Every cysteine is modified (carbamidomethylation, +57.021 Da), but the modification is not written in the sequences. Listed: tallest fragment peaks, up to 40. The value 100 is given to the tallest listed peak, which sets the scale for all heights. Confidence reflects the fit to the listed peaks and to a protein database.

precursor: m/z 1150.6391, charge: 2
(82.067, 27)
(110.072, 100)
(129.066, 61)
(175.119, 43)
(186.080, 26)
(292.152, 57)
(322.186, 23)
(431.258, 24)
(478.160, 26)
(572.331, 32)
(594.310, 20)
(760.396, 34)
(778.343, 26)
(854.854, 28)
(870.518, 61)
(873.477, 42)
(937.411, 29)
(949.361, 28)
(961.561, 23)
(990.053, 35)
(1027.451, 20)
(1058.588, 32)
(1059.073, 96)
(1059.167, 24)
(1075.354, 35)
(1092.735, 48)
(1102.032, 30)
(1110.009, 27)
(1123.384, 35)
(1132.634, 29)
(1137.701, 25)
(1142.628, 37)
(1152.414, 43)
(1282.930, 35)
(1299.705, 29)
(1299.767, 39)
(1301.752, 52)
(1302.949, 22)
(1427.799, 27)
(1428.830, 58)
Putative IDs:
1) LAHHLGMIAGGTGITPMLQLIR, good, 90%
Modifications: none; Theoretical neutral mass: 2299.2657 Da; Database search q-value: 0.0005; From protein: NADH-cytochrome b5 reductase (CYB5R2, F7DV24); Order not fixed by the main ion series: L1-A2, H4-L5, G6-M7, A9-G10, G11-T15, P16-I21
What each peak is:
* 175.119 = y1
* 870.518 = y7
* 1299.767 = y12
* 1427.799 = y14
* 990.053 = y19^2
* 1058.588 = y20^2
* 322.186 = b3
* 572.331 = b5
* 760.396 = b7
* 873.477 = b8
* 110.072 = imm(H)

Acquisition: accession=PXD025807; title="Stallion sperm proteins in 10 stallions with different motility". The sample was prepared from Equus caballus. Split-sample study of stallion ejaculates: each ejaculate from 10 stallions was analysed as fresh spermatozoa and, from a second aliquot, as frozen-thawed spermatozoa. Label-free proteomics was used to find proteins that discriminate fresh from cryopreserved sperm and relate to motility. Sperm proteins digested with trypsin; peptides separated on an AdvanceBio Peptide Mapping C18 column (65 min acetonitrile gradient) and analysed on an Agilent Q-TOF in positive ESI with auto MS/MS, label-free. Sample details: material: spermatozoa; method: reversed-phase UHPLC, positive ESI, Q-TOF, auto MS/MS, label-free. The digesting enzyme was trypsin. The spectra were recorded with CID fragmentation.